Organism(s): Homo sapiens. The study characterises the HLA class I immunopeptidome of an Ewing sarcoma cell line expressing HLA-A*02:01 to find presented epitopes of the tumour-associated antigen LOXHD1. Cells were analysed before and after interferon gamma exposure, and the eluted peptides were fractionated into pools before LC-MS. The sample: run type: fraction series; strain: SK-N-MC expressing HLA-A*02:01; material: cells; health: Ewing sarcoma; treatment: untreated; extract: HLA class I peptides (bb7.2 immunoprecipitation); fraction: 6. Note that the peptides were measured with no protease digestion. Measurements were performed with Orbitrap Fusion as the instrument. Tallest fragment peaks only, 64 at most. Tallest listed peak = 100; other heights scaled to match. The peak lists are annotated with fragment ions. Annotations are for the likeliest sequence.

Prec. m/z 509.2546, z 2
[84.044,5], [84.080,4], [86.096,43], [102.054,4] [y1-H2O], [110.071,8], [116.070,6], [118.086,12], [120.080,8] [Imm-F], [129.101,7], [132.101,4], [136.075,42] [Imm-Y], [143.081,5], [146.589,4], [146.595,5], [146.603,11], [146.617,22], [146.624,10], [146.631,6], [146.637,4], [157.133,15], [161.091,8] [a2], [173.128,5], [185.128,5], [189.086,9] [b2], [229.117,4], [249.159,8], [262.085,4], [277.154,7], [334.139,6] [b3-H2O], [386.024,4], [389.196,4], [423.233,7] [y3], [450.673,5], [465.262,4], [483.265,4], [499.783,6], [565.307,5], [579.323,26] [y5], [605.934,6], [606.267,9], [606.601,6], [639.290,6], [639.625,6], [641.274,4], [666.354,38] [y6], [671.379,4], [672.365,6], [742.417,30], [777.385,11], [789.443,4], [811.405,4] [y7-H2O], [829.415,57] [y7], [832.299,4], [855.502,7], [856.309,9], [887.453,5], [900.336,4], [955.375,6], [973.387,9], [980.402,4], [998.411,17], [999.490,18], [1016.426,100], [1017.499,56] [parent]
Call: STYSGVFRT
Confidence: 99%
Also possible: n/a
PTMs: none | Molecular formula: C45H68N12O15 | Monoisotopic mass: 1016.4927 Da | Matched intensity: 34% | Cleavages seen: 4 of 8 | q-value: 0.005 | Protein: Protein PRRC2A (PRRC2A, P48634) | Precursor neutral mass: 1016.495 Da | Order not fixed by the main ion series: S1-T2, G5-V6, F7-T9